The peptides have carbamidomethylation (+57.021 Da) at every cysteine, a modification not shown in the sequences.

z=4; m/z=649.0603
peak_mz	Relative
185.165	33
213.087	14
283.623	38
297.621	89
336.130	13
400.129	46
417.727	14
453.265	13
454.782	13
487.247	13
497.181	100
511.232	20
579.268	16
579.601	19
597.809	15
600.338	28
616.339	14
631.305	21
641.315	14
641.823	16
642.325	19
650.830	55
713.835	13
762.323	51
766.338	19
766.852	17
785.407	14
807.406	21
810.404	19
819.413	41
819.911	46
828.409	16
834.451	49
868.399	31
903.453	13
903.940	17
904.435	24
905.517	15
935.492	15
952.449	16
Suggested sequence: IVTIHECDSGEASSATTPHPATSPK
Assignment confidence: 60%
Other possibilities: none found
Measured neutral mass: 2592.212 Da
Annotation:
ion	m/z
a2	185.165
y8++	417.727
y12++	597.809
y6	600.338
y13++	641.315
y8	834.451
y9	935.492

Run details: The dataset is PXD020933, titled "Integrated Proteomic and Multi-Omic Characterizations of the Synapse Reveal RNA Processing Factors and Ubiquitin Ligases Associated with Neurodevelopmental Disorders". Species listed for the study: Homo sapiens and Mus musculus. Recorded for this sample: strain: hiPSC-derived induced neurons; material: induced neurons; time: 3 weeks; extract: postsynaptic density fraction. The protease here was trypsin. MS instrument: Q Exactive | fragmentation: HCD.